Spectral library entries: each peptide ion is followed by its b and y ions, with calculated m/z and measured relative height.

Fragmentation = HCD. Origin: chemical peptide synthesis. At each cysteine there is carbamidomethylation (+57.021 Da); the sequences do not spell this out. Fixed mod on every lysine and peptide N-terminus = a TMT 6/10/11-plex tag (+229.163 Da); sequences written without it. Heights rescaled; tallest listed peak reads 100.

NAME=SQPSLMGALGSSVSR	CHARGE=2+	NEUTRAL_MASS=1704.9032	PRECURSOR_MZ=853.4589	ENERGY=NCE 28
[175.119, 19] <y1>
[262.151, 5] <y2>
[317.202, 39] <b1>
[445.261, 100] <b2>
[448.251, 4] <y4>
[535.283, 3] <y5>
[542.314, 2] <b3>
[592.305, 8] <y6>
[629.346, 8] <b4>
[631.332, 2] <y13++>
[705.389, 7] <y7>
[742.430, 16] <b5>
[776.426, 5] <y8>
[833.448, 18] <y9>
[873.470, 18] <b6>
[930.492, 5] <b7>
[964.488, 12] <y10>
[1001.529, 11] <b8>
[1077.572, 4] <y11>
[1114.613, 6] <b9>
[1164.604, 5] <y12>
[1171.634, 3] <b10>
[1261.657, 48] <y13>
[1345.698, 3] <b12>
[1531.799, 3] <b14>
$$$$

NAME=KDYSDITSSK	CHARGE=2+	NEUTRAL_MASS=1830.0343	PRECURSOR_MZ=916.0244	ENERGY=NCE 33
[376.276, 50] <y1>
[463.308, 25] <y2>
[550.340, 25] <y3>
[587.428, 25] <b1>
[651.387, 25] <y4>
[702.455, 100] <b2>
[764.472, 100] <y5>
[1067.577, 100] <b5>
[1129.594, 50] <y8>
$$$$

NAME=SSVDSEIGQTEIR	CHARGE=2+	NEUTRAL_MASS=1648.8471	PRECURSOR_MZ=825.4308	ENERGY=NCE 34
[175.119, 40] <y1>
[288.203, 40] <y2>
[618.330, 40] <b4>
[816.457, 100] <y7>
[834.404, 40] <b6>
[1032.532, 40] <y9>
$$$$

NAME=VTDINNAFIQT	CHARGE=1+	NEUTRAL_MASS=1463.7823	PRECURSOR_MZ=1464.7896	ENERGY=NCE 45
[329.239, 37] <b1>
[430.286, 15] <b2>
[545.313, 100] <b3>
[658.397, 8] <b4>
[772.440, 9] <b5>
[886.483, 5] <b6>
$$$$

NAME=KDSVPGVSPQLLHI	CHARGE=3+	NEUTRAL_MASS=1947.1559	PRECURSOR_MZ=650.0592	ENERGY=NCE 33
[269.161, 100] <y2>
[294.218, 2] <b1++>
[351.731, 27] <b2++>
[382.245, 12] <y3>
[395.247, 20] <b3++>
[404.240, 2] <y7++>
[444.781, 42] <b4++>
[493.308, 4] <b5++>
[495.329, 3] <y4>
[521.818, 7] <b6++>
[530.811, 7] <y10++>
[571.353, 28] <b7++>
[587.428, 2] <b1>
[614.869, 63] <b8++>
[663.395, 3] <b9++>
[702.455, 3] <b2>
[720.440, 6] <y6>
[727.424, 91] <b10++>
[783.966, 58] <b11++>
[789.487, 3] <b3>
[807.472, 3] <y7>
[840.508, 29] <b12++>
[888.555, 16] <b4>
[963.562, 2] <y9>
[1042.630, 2] <b6>
[1060.615, 9] <y10>
[1141.698, 8] <b7>
[1228.730, 7] <b8>
[1246.715, 1] <y12>
$$$$